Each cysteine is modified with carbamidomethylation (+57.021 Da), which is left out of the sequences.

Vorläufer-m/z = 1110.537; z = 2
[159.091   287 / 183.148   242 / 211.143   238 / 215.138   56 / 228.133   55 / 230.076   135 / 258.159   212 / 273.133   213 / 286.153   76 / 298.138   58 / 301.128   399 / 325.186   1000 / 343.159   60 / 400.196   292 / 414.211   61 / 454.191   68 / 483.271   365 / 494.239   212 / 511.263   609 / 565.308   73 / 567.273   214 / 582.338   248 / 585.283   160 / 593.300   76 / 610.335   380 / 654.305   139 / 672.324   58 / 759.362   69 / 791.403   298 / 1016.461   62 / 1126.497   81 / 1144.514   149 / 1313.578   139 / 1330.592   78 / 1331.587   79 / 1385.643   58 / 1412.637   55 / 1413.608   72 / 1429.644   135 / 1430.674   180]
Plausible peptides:
1. ELDNLSSEQQWVPINWVY - 90%
Elemental formula: C102H146N24O32
Explained intensity: 53%
Cleavages seen: 7 of 17
Precursor neutral mass: 2219.059 Da
Order not fixed by the main ion series: E1-L5, E8-Q9, P13-Y18
Interpreted peaks:
[159.091   287 "W immonium" / 183.148   242 "n/a" / 211.143   238 "n/a" / 215.138   56 "a2" / 228.133   55 "n/a" / 230.076   135 "n/a" / 258.159   212 "n/a" / 273.133   213 "n/a" / 286.153   76 "n/a" / 298.138   58 "n/a" / 301.128   399 "n/a" / 325.186   1000 "internal PIN" / 343.159   60 "internal LDN" / 400.196   292 "internal NWV" / 414.211   61 "internal QWV" / 454.191   68 "b4-H2O" / 483.271   365 "n/a" / 494.239   212 "n/a" / 511.263   609 "n/a" / 565.308   73 "n/a" / 567.273   214 "b5-H2O" / 582.338   248 "n/a" / 585.283   160 "b5" / 593.300   76 "n/a" / 610.335   380 "internal PINWV" / 654.305   139 "b6-H2O" / 672.324   58 "b6" / 759.362   69 "b7" / 791.403   298 "y6" / 1016.461   62 "b9" / 1126.497   81 "b10-H2O" / 1144.514   149 "b10" / 1313.578   139 "b11-NH3" / 1330.592   78 "b11" / 1331.587   79 "b11 isotope" / 1385.643   58 "n/a" / 1412.637   55 "b12-NH3" / 1413.608   72 "n/a" / 1429.644   135 "b12" / 1430.674   180 "n/a"]

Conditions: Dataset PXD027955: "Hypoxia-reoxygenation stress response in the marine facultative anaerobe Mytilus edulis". Origin (species): Mytilus edulis. Digested with trypsin. The mass spectrometer was Q Exactive.